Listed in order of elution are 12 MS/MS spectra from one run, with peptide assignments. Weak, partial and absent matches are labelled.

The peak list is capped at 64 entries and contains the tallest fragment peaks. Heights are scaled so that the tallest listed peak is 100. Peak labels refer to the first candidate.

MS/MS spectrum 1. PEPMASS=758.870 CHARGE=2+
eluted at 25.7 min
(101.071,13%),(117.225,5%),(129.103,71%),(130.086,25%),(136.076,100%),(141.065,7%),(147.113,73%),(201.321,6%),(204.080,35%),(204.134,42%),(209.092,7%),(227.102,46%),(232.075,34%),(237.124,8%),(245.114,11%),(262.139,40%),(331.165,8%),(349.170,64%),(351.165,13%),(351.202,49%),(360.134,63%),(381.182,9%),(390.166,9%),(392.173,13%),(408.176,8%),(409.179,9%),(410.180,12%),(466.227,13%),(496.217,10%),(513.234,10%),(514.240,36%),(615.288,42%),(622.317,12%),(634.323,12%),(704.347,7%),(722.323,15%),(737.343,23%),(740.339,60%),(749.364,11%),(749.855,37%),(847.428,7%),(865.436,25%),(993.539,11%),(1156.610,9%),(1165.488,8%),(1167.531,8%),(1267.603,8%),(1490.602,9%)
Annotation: y1 = 147.113, y2 = 204.134, y3 = 351.202, y4 = 466.227, y6 = 622.317, y7 = 737.343, y8 = 865.436, y9 = 993.539, y10 = 1156.610, b2 = 232.075, b3 = 360.134, y1-H2O = 129.103, y1-NH3 = 130.086, y8-H2O = 847.428, y11-NH3²⁺ = 634.323, a2 = 204.080, parent-H2O²⁺ = 749.364, parent-NH3²⁺ = 749.855, imm. Q = 101.071, imm. Y = 136.076
Proposed peptides:
* C(cam)AQYKKDGVDFGK as its M+1 isotope (prob. 99%)
Modifications: carbamidomethylation on C1
Molecular formula: C66H102N18O21S
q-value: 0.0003

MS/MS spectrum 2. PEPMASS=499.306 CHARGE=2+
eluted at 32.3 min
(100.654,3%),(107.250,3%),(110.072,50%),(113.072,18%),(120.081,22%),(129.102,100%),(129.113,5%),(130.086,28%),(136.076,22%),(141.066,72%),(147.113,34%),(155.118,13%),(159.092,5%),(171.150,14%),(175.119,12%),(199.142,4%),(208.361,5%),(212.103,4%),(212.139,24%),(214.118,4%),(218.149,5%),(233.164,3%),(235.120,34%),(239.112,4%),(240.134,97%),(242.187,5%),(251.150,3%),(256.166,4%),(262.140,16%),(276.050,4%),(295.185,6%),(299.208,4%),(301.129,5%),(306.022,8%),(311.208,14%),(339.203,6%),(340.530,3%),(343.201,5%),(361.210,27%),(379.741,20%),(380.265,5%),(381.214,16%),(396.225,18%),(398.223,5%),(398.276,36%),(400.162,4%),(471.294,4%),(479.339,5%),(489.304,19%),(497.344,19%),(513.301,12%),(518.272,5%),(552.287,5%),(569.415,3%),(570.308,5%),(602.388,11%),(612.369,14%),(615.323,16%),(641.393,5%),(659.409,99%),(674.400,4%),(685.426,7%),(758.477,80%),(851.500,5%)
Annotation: y1 = 147.113, y2 = 262.140, y3 = 361.210, y4 = 489.304, y5 = 602.388, y6 = 659.409, y7 = 758.477, y7²⁺ = 379.741, b2 = 141.066, b3 = 240.134, b4 = 339.203, b5 = 396.225, b9 = 851.500, y1-H2O = 129.102, y1-NH3 = 130.086, y3-H2O = 343.201, y4-H2O = 471.294, y6-H2O = 641.393, a2 = 113.072, a3 = 212.139, a4 = 311.208, int VV-CO = 171.150, int VV = 199.142, int IK = 242.187, int GVV = 256.166, int GIK = 299.208, int VGIK = 398.276
Proposed peptides:
* (+26)-GGVVGIKVDK (prob. 90%)
Modifications: an acetaldehyde adduct on the N-terminus
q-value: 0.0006

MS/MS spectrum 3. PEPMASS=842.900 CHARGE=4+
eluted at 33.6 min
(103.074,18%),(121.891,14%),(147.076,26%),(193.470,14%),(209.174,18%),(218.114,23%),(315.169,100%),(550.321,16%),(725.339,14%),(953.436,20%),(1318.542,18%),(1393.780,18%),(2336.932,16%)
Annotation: y1 = 147.076, y2 = 218.114, y3 = 315.169
Proposed peptides:
* HALEHPEPGAEHNGLEGPNDSGRETPQPVPAQ as its M+1 isotope (prob. 35%)
* HALEHPEPGAEHN(deam)GLEGPNDSGRETPQPVPAQ (prob. 20%)
* other (prob. 45%)
The extra dalton could be deamidation or an isotope peak.

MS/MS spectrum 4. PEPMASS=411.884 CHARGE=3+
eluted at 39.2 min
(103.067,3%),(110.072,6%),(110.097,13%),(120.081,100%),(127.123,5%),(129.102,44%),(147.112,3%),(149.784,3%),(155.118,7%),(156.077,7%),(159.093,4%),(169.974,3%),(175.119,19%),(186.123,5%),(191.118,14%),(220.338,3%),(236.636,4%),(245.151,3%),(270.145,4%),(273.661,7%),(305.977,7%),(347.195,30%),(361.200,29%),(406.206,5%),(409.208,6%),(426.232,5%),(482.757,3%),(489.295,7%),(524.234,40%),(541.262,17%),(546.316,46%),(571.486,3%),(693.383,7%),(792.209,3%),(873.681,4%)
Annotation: y1 = 175.119, y2 = 361.200, y3 = 489.295, y3²⁺ = 245.151, y4 = 546.316, y4²⁺ = 273.661, y5 = 693.383, y5²⁺ = 347.195, y8²⁺ = 482.757, b1 = 155.118, b2 = 270.145, b4 = 426.232, b5 = 541.262, y3-NH3²⁺ = 236.636, b4-NH3 = 409.208, b5-NH3 = 524.234, a1 = 127.123, parent-NH3³⁺ = 406.206, int GK = 186.123, imm. F = 120.081, imm. W = 159.093
Proposed peptides:
* (+26)-KDGVDFGKWR (prob. 80%)
* other (prob. 20%)

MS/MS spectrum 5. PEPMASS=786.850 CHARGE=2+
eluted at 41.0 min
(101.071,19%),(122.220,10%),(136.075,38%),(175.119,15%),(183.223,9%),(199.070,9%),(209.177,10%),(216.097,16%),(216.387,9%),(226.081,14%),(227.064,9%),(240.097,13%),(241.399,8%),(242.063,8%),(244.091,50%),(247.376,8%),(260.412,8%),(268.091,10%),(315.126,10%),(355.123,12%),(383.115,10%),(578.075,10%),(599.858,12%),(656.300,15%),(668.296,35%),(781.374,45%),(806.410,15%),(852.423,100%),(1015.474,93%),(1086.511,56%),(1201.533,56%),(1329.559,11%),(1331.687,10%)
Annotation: y1 = 175.119, y5 = 668.296, y6 = 781.374, y7 = 852.423, y8 = 1015.474, y9 = 1086.511, y10 = 1201.533, b2 = 244.091, y11-H2O²⁺ = 656.300, b2-H2O = 226.081, b2-NH3 = 227.064, b3-NH3 = 355.123, a2 = 216.097, int QDA = 315.126, imm. Q = 101.071, imm. Y = 136.075
Proposed peptides:
* NEQDAYAINS(fo)YTR (prob. 65%)
* NEQDAYAINSYT(fo)R (prob. 20%)
* other (prob. 15%)
These differ only in where the modification sits.

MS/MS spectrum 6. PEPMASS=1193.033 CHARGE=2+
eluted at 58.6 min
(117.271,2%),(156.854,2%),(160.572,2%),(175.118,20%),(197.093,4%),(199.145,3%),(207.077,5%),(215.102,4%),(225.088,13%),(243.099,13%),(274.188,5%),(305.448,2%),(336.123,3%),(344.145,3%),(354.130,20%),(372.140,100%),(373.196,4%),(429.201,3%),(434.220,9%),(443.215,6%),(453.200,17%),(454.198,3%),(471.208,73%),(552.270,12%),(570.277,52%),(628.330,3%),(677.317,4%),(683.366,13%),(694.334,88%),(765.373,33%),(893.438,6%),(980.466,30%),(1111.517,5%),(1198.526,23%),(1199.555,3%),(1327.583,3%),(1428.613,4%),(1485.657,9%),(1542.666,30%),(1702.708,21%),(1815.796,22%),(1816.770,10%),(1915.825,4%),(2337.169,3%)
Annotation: y1 = 175.118, y2 = 274.188, y3 = 434.220, y5 = 694.334, y6 = 765.373, y7 = 893.438, y8 = 980.466, y9 = 1111.517, y10 = 1198.526, y11 = 1327.583, y12 = 1428.613, y13 = 1485.657, y14 = 1542.666, y15 = 1702.708, y16 = 1815.796, b2 = 243.099, b3 = 372.140, b4 = 471.208, b5 = 570.277, b6 = 683.366, y5-NH3 = 677.317, b2-H2O = 225.088, b3-H2O = 354.130, b4-H2O = 453.200, b5-H2O = 552.270, a2 = 215.102, a3 = 344.145, a4 = 443.215, int VV = 199.145
Proposed peptides:
* (ac)-EAEVVLC(cam)GGTESMSQAPYC(cam)VR (prob. 85%)
* other (prob. 15%)
Modifications: acetylation on the N-terminus, carbamidomethylation on C7 and carbamidomethylation on C19
Molecular formula: C98H157N27O36S3
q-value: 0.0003

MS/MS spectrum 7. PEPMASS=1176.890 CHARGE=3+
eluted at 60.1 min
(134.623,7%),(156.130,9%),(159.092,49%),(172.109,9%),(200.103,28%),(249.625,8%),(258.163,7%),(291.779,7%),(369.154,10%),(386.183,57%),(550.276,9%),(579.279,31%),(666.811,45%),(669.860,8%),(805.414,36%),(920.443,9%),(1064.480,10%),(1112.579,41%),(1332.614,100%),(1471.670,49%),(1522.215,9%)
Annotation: y9 = 805.414, y10 = 920.443, y15 = 1332.614, y15²⁺ = 666.811, y30²⁺ = 1471.670, y31²⁺ = 1522.215, b2 = 200.103, b3 = 386.183, b3-NH3 = 369.154, a2 = 172.109, imm. W = 159.092
Proposed peptides:
* QAWVTPFTSGDKIGC(cam)FALSEPGNGSDAGAASTTAR as its M+1 isotope (prob. 60%)
* other (prob. 40%)

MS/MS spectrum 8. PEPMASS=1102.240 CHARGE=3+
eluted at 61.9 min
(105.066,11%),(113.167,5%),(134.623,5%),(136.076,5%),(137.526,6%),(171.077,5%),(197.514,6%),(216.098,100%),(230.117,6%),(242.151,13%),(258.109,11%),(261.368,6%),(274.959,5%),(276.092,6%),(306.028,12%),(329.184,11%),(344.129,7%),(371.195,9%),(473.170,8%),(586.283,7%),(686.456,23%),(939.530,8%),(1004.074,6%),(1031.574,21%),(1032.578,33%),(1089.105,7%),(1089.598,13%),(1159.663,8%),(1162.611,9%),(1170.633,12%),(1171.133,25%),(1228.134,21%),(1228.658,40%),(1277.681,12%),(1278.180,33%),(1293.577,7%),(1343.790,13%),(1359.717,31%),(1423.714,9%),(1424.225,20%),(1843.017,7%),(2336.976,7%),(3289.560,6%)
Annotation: y6 = 686.456, y9 = 1031.574, y10 = 1159.663, y12 = 1343.790, y19²⁺ = 1004.074, y20²⁺ = 1032.578, y21²⁺ = 1089.598, y22²⁺ = 1171.133, y24²⁺ = 1278.180, y25²⁺ = 1359.717, y26²⁺ = 1424.225, b2 = 216.098, b3 = 329.184, b5 = 586.283, y22-NH3²⁺ = 1162.611, int QI = 242.151, int QE = 258.109, int IQE = 371.195, imm. Y = 136.076
Proposed peptides:
* SQIQEYVDYNGGAGVQ(deam)HIALKTEDIITAIR as its M+1 isotope (prob. 65%)
* SQIQEYVDYN(deam)GGAGVQHIALKTEDIITAIR as its M+1 isotope (prob. 25%)

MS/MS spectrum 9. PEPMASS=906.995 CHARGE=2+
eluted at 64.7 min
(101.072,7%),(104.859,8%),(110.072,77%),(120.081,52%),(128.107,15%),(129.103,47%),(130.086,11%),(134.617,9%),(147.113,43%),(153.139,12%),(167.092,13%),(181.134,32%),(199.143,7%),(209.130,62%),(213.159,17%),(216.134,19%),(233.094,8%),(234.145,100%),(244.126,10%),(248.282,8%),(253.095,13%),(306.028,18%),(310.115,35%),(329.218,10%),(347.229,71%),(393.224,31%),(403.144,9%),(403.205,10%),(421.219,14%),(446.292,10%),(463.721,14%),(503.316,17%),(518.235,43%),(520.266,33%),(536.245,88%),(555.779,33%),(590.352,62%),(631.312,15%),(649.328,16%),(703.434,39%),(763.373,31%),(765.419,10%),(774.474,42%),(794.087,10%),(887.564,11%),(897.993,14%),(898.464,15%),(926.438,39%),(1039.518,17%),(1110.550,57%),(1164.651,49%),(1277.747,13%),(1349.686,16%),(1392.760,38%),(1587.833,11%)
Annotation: y1 = 147.113, y2 = 234.145, y3 = 347.229, y4 = 446.292, y5 = 503.316, y6 = 590.352, y7 = 703.434, y8 = 774.474, y9 = 887.564, y11 = 1164.651, y12 = 1277.747, y13 = 1392.760, y14²⁺ = 765.419, b4 = 421.219, b5 = 536.245, b6 = 649.328, b7 = 763.373, b8 = 926.438, b8²⁺ = 463.721, b9 = 1039.518, b9²⁺ = 520.266, b10 = 1110.550, b10²⁺ = 555.779, y1-H2O = 129.103, y1-NH3 = 130.086, y2-H2O = 216.134, y3-H2O = 329.218, b2-H2O = 209.130, b4-H2O = 403.205, b5-H2O = 518.235, b6-H2O = 631.312, b13-H2O = 1349.686, a1 = 128.107, a2 = 199.143, a4 = 393.224, parent-H2O²⁺ = 897.993, int VL = 213.159, int HD = 253.095, int GHD = 310.115, imm. H = 110.072
Proposed peptides:
* (ac)-LAGHDINYLALSGVLSK (prob. 80%)
* other (prob. 20%)

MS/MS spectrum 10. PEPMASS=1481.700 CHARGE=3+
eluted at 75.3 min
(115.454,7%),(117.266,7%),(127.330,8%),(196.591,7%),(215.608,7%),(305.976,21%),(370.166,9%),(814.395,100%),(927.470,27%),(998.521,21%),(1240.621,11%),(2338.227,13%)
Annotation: y6 = 814.395, y7 = 927.470, y8 = 998.521, y10 = 1240.621
Proposed peptides:
* C(cam)PLDRFQDFALIDAPTLEDEPQEGQQWEIALPNNWQR as its M+3 isotope (prob. 30%)
* C(cam)PLDRFQDFALIDAPTLEDEPQ(deam)EGQQWEIALPNNWQR as its M+2 isotope (prob. 5%)
* C(cam)PLDRFQDFALIDAPTLEDEPQEGQ(deam)QWEIALPNNWQR as its M+2 isotope (prob. 5%)
* C(cam)PLDRFQDFALIDAPTLEDEPQEGQQ(deam)WEIALPNNWQR as its M+2 isotope (prob. 5%)
* other (prob. 55%)
The extra dalton could be deamidation or an isotope peak.

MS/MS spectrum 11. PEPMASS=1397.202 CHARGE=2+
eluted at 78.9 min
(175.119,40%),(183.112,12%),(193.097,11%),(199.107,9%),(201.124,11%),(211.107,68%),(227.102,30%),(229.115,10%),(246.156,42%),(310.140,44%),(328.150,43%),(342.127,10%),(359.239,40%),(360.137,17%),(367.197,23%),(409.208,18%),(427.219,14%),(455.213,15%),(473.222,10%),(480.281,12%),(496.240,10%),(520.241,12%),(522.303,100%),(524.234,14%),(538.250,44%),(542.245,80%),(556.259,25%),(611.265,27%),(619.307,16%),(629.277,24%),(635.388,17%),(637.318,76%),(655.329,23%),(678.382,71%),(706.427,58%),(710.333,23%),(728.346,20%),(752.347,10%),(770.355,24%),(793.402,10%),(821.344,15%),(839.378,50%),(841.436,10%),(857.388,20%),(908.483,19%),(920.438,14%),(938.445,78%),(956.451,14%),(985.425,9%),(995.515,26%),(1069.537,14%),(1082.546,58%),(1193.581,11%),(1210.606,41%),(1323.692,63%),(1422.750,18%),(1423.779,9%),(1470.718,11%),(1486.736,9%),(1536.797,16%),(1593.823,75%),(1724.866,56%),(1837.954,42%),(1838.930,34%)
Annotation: y1 = 175.119, y2 = 246.156, y3 = 359.239, y4 = 522.303, y5 = 635.388, y6 = 706.427, y8 = 908.483, y9 = 995.515, y10 = 1082.546, y11 = 1210.606, y12 = 1323.692, y13 = 1422.750, y14 = 1536.797, y15 = 1593.823, y16 = 1724.866, y17 = 1837.954, b2 = 229.115, b4 = 455.213, b5 = 556.259, b6 = 655.329, b7 = 770.355, b8 = 857.388, b9 = 956.451, b10 = 1069.537, b14 = 1470.718, y11-NH3 = 1193.581, b2-H2O = 211.107, b5-H2O = 538.250, b6-H2O = 637.318, b7-H2O = 752.347, b8-H2O = 839.378, b9-H2O = 938.445, a2 = 201.124, a4 = 427.219, int PE-CO = 199.107, int PE = 227.102, int PET-H2O = 310.140, int PET = 328.150, int PETVD = 542.245, int PETVDS = 629.277
Proposed peptides:
* (ac)-VSPETVDSVIMGNVLQSSSDAIYLAR (prob. 90%)
Modifications: acetylation on the N-terminus
Molecular formula: C120H197N31O43S
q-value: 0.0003

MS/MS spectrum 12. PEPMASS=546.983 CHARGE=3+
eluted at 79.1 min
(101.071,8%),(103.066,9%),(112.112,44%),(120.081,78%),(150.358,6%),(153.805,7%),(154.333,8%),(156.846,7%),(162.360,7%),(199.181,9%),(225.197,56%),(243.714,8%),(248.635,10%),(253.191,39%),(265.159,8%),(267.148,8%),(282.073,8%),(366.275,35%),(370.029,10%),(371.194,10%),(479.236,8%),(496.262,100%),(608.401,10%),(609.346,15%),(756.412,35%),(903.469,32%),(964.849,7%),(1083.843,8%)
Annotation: y4 = 496.262, y4²⁺ = 248.635, y5 = 609.346, y6 = 756.412, b2 = 253.191, b3 = 366.275, b5 = 608.401, y4-NH3 = 479.236, a1 = 112.112, a2 = 225.197, int LEQ = 371.194, imm. Q = 101.071, imm. F = 120.081
Proposed peptides:
* (+26)-ILLLEQFFLPHSR (prob. 85%)
* other (prob. 15%)
Modifications: an acetaldehyde adduct on the N-terminus
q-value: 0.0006

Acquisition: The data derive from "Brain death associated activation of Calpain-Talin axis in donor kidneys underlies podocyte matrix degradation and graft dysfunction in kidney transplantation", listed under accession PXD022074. The sample originates from Homo sapiens. Recorded for this sample: run type: fraction series; material: kidney cortex biopsy, pooled; fraction: gel slice 15. Digestion was done with trypsin. Instrument for these spectra: Q Exactive HF.